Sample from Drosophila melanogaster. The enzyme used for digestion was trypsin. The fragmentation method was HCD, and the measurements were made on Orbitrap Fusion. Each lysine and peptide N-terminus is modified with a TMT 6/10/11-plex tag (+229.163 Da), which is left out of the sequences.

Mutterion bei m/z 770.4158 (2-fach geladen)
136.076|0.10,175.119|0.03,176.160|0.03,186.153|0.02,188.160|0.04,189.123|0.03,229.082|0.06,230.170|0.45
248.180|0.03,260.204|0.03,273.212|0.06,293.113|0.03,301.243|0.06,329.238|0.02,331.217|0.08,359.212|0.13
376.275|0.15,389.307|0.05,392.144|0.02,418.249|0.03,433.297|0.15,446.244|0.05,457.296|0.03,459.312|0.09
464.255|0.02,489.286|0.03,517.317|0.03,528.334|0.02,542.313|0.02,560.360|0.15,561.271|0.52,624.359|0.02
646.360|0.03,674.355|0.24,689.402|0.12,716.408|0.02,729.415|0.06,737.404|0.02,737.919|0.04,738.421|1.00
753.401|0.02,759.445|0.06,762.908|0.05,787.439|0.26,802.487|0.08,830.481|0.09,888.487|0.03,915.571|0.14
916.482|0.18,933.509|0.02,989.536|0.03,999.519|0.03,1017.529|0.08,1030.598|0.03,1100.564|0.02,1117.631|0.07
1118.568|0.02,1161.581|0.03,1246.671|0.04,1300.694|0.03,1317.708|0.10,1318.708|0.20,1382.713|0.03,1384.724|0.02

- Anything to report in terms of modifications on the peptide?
  Affirmative: oxidation on M8.

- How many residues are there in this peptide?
  Residue count: 9.

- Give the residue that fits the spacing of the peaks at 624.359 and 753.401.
  The gap equals 129.042 and corresponds to glutamate (E), which has a residue mass of 129.043.

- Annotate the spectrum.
  y1 376.28, y3 624.36, y4 753.40, b1 359.21, b2 446.24, b3 561.27, b4 674.36, b5 787.44, b6 916.48, b7 1017.53, y2-64 459.31, y3-64 560.36, y4-64 689.40, y5-64 802.49, y6-64 915.57, y7-64 1030.60, y8-64 1117.63, b7-18 999.52, b8-64 1100.56, a1 331.22, a2 418.25, a4 646.36, a5 759.45, a6 888.49, a7 989.54, precursor-64^2 738.42, cleaved tag 230.17

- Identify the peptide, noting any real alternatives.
  ESDLLETM[+15.9949]K, probability 90%

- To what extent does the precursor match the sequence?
  Error -6.3 ppm vs. calculated m/z 770.4207.

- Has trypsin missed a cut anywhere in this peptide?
  None.